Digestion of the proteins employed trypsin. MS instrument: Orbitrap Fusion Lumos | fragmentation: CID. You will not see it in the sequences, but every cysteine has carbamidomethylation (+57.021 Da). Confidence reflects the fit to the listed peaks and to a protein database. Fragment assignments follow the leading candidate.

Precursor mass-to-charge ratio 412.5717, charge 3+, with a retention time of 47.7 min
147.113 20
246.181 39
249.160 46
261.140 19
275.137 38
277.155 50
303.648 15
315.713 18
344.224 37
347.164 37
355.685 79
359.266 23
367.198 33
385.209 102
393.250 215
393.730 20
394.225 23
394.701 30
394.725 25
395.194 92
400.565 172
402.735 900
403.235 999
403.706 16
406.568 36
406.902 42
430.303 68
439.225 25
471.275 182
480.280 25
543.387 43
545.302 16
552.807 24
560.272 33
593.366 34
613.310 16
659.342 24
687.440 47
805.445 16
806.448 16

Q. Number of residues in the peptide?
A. Peptide length = 12 residues.

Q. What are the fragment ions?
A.
147.113: y1+
359.266: y3+
430.303: y4+
543.387: y5+
315.713: y6++
687.440: y7+
344.224: y7++
480.280: y10++
277.155: b2+
471.275: y10-H2O++
552.807: y11-H2O++
249.160: a2+
406.568: prec-H2O+++
406.902: prec-H2O+++ isotope

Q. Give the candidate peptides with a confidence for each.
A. LYSGQGSLAVLK
Match probability: 99%
Runners-up: none close

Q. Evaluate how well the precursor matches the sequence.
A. The mass error is +0.9 ppm, as the calculated m/z is 412.5713.